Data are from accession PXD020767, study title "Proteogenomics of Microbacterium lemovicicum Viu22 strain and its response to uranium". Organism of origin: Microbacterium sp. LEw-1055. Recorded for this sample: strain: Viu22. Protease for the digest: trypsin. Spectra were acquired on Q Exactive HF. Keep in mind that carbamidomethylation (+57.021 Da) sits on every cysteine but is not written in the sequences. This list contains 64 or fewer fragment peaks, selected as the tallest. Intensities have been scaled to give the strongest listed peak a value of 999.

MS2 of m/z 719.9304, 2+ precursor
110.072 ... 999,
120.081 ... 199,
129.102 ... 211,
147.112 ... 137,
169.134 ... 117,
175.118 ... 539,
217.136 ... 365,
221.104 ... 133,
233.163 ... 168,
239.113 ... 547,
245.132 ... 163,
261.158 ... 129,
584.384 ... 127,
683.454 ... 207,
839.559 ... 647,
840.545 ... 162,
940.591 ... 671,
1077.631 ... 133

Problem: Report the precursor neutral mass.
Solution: 1437.846 Da, found by subtracting 1.00728 from the m/z and multiplying the difference by 2.

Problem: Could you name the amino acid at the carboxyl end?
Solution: R = arginine.

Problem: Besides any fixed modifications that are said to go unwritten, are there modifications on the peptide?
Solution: The answer is no.

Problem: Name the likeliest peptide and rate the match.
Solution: FLTHTGVVAPLKR 99%

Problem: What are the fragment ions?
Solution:
| m/z | ion |
|---|---|
| 110.07 | imm H |
| 120.08 | imm F |
| 175.12 | y1 |
| 221.10 | int(TH-H2O) |
| 233.16 | a2 |
| 239.11 | int(TH) |
| 261.16 | b2 |
| 584.38 | y5 |
| 683.45 | y6 |
| 940.59 | y9 |

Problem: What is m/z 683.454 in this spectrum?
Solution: You are looking at y6 at m/z 683.454, which corresponds to the last 6 residues (VAPLKR), charge 1+.

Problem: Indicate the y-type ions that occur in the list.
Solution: y1, y5, y6 and y9.

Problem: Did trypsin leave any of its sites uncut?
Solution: Total missed: 1 (after K12).

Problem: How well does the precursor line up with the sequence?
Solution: The calculated m/z comes out at 719.9301, for an error of +0.4 ppm.